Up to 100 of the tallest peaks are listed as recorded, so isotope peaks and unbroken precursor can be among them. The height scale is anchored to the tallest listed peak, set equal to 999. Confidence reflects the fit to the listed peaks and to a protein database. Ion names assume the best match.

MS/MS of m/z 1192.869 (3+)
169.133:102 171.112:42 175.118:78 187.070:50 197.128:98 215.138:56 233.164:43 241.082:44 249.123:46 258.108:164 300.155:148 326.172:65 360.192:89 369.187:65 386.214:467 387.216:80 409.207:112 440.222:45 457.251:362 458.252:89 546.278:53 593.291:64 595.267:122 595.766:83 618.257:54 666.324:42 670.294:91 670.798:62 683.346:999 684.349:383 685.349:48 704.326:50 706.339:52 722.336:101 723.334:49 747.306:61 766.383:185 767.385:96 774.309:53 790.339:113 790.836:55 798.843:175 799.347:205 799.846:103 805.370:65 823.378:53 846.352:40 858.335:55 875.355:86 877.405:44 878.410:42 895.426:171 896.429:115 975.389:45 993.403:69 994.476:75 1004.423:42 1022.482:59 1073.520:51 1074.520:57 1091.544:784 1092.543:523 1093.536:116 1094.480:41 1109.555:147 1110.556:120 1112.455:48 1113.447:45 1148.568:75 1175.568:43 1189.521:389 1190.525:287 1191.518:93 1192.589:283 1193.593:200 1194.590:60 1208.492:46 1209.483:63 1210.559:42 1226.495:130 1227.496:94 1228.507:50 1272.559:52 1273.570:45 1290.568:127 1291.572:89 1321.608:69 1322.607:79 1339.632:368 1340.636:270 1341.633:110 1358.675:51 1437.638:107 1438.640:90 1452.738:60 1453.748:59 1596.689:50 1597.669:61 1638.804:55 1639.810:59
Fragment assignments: 171.112 = internal LG, 175.118 = y(1), 187.070 = internal GE, 197.128 = b(2)-H2O, 215.138 = b(2), 249.123 = internal FT, 258.108 = internal QE, 300.155 = internal LGE, 326.172 = internal PVE, 360.192 = b(3)-H2O, 369.187 = y(3)-NH3, 386.214 = y(3), 387.216 = y(3) isotope, 440.222 = y(4)-NH3, 457.251 = y(4), 458.252 = y(4) isotope, 546.278 = y(10)-H3PO4 2+, 593.291 = b(5), 595.267 = y(10) 2+, 595.766 = y(10) 2+ isotope, 666.324 = y(6)-NH3, 683.346 = y(6), 684.349 = y(6) isotope, 685.349 = y(6) 2nd isotope, 704.326 = b(6)-H2O, 722.336 = b(6), 723.334 = b(6) isotope, 766.383 = y(7)-H3PO4, 767.385 = y(7)-H3PO4 isotope, 805.370 = b(7)-H2O, 823.378 = b(7), 846.352 = y(7)-H2O, 895.426 = y(8)-H3PO4, 896.429 = y(8)-H3PO4 isotope, 975.389 = y(8)-H2O, 993.403 = y(8), 1091.544 = y(10)-H3PO4, 1092.543 = y(10)-H3PO4 isotope, 1112.455 = b(9), 1189.521 = y(10), 1190.525 = y(10) isotope, 1191.518 = y(10) 2nd isotope, 1208.492 = b(10)-H2O, 1209.483 = b(10)-NH3, 1226.495 = b(10), 1227.496 = b(10) isotope, 1228.507 = b(10) 2nd isotope, 1272.559 = y(11)-H2O, 1273.570 = y(11)-H2O isotope, 1290.568 = y(11), 1291.572 = y(11) isotope, 1437.638 = y(12), 1438.640 = y(12) isotope, 1452.738 = y(13)-H3PO4, 1453.748 = y(13)-H3PO4 isotope, 1596.689 = b(13), 1638.804 = y(15)-H3PO4, 1639.810 = y(15)-H3PO4 isotope
Interpretation: LTYSQETC[Carbamidomethyl]ENLQEMLGELFTPVET[Phospho]PEAPNR
Est. probability: 0.99
Molecular formula: C150H235N38O57PS2
Monoisotopic mass: 3575.5837 Da
Matched intensity: 67%
Bonds covered: 15 of 29
From protein: Syntaxin-binding protein 5 (Stxbp5, Q8K400)
Residues: 1017-1046
Observed mass: 3575.585 Da

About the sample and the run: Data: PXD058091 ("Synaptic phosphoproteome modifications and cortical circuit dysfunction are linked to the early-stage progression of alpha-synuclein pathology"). Sample: Mus musculus. Recorded for this sample: strain: C57; material: sensorimotor cortex homogenate; treatment: alpha-synuclein preformed fibrils; time: 3 months post-injection; extract: phosphopeptide enrichment (PolyMAC). The digest was prepared with trypsin. Fragment spectra were generated by HCD and measured on Orbitrap Fusion Lumos.